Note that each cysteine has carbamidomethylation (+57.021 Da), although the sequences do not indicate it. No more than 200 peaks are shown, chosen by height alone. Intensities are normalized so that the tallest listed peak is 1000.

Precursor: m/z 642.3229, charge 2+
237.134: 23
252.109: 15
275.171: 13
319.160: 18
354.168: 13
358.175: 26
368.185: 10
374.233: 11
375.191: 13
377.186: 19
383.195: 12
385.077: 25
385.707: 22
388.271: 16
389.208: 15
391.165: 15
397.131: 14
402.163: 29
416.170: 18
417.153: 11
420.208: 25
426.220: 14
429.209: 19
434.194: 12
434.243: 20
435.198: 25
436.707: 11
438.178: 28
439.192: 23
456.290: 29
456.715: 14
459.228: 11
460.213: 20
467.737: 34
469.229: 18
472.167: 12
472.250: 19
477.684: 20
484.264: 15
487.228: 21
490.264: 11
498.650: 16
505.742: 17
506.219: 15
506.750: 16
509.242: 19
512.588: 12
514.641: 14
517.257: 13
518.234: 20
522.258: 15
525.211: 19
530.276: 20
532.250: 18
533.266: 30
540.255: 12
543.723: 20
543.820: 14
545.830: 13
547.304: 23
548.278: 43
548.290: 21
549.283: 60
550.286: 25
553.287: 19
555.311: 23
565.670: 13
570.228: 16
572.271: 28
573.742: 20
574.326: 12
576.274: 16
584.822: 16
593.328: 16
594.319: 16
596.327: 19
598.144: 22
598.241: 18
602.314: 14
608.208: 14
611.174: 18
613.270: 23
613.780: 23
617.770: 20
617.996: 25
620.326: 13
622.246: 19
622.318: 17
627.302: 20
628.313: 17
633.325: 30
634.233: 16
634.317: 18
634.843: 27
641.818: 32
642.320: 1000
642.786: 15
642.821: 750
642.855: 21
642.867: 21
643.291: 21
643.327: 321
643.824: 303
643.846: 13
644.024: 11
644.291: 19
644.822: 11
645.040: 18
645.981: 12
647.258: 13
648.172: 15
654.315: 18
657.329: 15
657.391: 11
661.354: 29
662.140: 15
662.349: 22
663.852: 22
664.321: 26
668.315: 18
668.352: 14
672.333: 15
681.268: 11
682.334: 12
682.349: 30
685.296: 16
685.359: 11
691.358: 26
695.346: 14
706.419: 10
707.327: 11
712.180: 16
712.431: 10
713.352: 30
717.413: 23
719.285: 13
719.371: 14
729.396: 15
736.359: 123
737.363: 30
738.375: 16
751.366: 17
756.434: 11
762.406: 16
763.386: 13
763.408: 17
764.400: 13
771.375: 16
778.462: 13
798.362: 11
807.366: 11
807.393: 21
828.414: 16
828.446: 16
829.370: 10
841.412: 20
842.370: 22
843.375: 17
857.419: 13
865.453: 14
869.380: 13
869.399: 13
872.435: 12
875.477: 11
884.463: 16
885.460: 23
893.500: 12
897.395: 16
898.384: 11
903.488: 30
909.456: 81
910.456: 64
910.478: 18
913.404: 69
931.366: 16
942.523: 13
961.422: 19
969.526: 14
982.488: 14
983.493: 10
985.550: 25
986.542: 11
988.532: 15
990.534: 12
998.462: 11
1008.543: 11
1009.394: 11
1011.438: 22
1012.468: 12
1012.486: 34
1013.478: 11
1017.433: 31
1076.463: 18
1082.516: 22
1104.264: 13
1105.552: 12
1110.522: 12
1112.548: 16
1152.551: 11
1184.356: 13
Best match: SSTVFAAVTTDGK
Probability correct: 0.70
Competing matches: other - 0.30
Observed mass: 1282.631 Da
Labelled peaks: [(319.16, "y3"), (375.19, "b4"), (420.21, "y4"), (522.26, "b5"), (602.31, "y6-H2O"), (620.33, "y6"), (633.33, "prec-H2O^2"), (642.32, "prec^2"), (642.82, "prec^2+i"), (664.32, "b7"), (691.36, "y7"), (762.41, "y8"), (763.41, "b8"), (909.46, "y9"), (910.46, "y9+i"), (990.53, "y10-H2O"), (1008.54, "y10")]

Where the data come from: The protease used was trypsin. Instrument | timsTOF Pro.